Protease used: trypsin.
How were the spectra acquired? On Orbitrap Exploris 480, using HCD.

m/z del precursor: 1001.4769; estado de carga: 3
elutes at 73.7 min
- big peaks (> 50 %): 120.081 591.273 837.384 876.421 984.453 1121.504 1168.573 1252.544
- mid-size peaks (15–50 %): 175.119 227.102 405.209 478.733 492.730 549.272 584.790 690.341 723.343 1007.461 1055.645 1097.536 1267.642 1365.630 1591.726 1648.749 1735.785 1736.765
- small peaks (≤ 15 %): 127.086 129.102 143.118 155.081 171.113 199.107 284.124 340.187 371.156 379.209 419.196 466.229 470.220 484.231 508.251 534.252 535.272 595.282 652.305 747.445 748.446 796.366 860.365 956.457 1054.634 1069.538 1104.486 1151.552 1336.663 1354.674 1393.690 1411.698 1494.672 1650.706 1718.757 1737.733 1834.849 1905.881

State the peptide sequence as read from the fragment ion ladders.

The precursor ion at m/z 1001.4769 carries charge 3+, so its neutral mass is 3001.409 Da.

y ions, from the C-terminus, starting at water plus a proton (19.018):
y1 175.119: +156.101 = R
y3 405.209: +230.090 = tentatively E + T, or M + V, order unknown
y4 534.252: +129.043 = E
y5 591.273: +57.021 = G
y6 690.341: +99.068 = V
y7 876.421: +186.080 = W
y8 1007.461: +131.040 = M
y9 1121.504: +114.043 = N
y10 1252.544: +131.040 = M
y11 1365.630: +113.086 = L/I
y12 1494.672: +129.042 = E
y13 1591.726: +97.054 = P
y14 1648.749: +57.023 = G
y15 1735.785: +87.036 = S
y16 1834.849: +99.064 = V
y17 1905.881: +71.032 = A
From the last y ion to the intact peptide (MH+): 1096.54 = unidentified residues

For the b series, read from the N-terminus and start from a proton (1.007):
b2 171.113: +170.106 = tentatively A + V, or G + L/I, order unknown
b4 379.209: +208.096 = tentatively A + H, order unknown
b5 508.251: +129.042 = E
b6 595.282: +87.031 = S
b7 652.305: +57.023 = G
b8 723.343: +71.038 = A
b9 837.384: +114.041 = N
b10 984.453: +147.069 = F
b11 1097.536: +113.083 = L/I
b12 1168.573: +71.037 = A
b13 1267.642: +99.069 = V
b14 1354.674: +87.032 = S
b15 1411.698: +57.024 = G

Sequence with mass gaps: [170.106 Da][208.096 Da]ESGANFLAVSGPELMNMWVGE[230.090 Da]R. Leu and Ile weigh the same, so both are written L.

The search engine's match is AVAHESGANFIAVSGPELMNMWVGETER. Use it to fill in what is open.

170.106 Da is AV, whose residues add up to 170.106.
208.096 Da is AH, whose residues add up to 208.096.
230.090 Da is TE, whose residues add up to 230.090.
Peptide mass: 3001.406 Da (calculated).

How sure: 0.99
Fragment assignments: 120.08 [imm(F)], 127.09 [GP-CO internal], 143.12 [a2+], 155.08 [GP internal], 171.11 [b2+], 175.12 [y1+], 199.11 [PE-CO internal], 227.10 [PE internal], 284.12 [GPE internal], 340.19 [PEL internal], 371.16 [SGPE internal], 379.21 [b4+], 405.21 [y3+], 419.20 [b9++], 492.73 [b10++], 508.25 [b5+], 534.25 [y4+], 549.27 [b11++], 584.79 [b12++], 591.27 [y5+], 595.28 [b6+], 652.31 [b7+], 690.34 [y6+], 723.34 [b8+], 796.37 [y13++], 837.38 [b9+], 876.42 [y7+], 956.46 [a10+], 984.45 [b10+], 1007.46 [y8+], 1069.54 [a11+], 1097.54 [b11+], 1104.49 [y9-NH3+], 1121.50 [y9+], 1151.55 [b12-NH3+], 1168.57 [b12+], 1252.54 [y10+], 1267.64 [b13+], 1336.66 [b14-H2O+], 1354.67 [b14+], 1365.63 [y11+], 1393.69 [b15-H2O+], 1411.70 [b15+], 1494.67 [y12+], 1591.73 [y13+], 1648.75 [y14+], 1718.76 [y15-NH3+], 1735.79 [y15+], 1834.85 [y16+], 1905.88 [y17+]